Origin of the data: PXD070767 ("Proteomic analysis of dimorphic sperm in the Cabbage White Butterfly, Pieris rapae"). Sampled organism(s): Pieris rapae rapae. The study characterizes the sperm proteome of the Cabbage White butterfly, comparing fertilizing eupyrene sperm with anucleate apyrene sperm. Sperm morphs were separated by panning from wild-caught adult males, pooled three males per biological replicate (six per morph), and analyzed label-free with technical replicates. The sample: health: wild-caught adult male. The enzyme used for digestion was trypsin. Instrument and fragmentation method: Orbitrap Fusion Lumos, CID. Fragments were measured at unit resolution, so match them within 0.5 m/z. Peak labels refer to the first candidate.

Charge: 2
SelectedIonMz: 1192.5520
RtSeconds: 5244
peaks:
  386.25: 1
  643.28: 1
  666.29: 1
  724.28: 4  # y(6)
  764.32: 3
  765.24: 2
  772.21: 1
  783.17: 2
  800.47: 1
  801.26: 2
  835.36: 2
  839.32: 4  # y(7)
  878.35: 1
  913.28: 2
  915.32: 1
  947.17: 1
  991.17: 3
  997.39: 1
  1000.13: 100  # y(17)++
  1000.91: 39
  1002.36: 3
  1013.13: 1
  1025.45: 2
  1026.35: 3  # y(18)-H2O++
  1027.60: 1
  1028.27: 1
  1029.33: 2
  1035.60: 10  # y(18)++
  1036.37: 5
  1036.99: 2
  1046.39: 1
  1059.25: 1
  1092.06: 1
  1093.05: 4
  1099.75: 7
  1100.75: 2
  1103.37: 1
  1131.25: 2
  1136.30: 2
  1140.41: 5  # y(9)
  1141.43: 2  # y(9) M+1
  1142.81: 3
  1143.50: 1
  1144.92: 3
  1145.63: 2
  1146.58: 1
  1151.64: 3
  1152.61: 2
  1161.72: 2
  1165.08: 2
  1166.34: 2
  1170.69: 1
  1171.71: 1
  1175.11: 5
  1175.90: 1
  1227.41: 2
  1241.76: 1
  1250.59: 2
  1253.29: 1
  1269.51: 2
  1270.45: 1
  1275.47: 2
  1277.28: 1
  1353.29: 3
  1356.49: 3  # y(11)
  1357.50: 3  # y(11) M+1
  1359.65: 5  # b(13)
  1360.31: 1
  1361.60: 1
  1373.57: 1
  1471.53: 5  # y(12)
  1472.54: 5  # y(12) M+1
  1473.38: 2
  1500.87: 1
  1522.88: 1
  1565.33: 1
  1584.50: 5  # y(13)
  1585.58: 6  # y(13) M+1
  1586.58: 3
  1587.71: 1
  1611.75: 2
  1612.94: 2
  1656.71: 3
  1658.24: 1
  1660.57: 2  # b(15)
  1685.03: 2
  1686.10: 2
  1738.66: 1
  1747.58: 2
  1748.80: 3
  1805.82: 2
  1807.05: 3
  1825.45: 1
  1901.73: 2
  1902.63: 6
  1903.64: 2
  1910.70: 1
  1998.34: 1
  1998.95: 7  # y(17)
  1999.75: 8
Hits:
1) VTNAPPGYLDSEDWDYSSVLR, probability 65%
2) ISNAPPGYLDSEDWDYSSVLR, probability 30%
Another sequence also explains some of the peaks.
Neutral mass: 2383.089 Da